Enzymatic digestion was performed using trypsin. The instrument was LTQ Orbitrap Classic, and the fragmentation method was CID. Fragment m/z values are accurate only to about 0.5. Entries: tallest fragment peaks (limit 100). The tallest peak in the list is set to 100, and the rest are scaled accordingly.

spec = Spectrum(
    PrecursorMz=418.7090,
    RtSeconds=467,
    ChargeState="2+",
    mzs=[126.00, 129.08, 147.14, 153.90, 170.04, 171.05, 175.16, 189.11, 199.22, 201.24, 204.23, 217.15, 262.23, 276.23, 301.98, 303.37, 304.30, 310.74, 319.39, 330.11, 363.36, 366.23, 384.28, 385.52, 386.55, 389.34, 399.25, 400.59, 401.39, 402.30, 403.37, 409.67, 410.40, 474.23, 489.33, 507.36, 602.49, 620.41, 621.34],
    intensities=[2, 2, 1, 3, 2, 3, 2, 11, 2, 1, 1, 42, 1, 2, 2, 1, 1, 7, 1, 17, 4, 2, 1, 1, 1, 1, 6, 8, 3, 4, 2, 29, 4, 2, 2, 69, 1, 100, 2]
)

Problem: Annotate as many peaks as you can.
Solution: 363.36 y3 | 507.36 y5 | 620.41 y6 | 310.74 y6++ | 217.15 b2 | 330.11 b3 | 402.30 y4-H2O | 399.25 b4-H2O | 189.11 a2 | 409.67 precursor-H2O++ | 621.34 y6 M+1

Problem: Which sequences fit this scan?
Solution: SEISGSTR
How sure: near certain, 99%

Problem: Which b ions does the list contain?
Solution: b2 and b3.

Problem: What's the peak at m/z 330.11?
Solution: The annotation at m/z 330.11 is b3, which stands for the first 3 residues (SEI), charge 1+.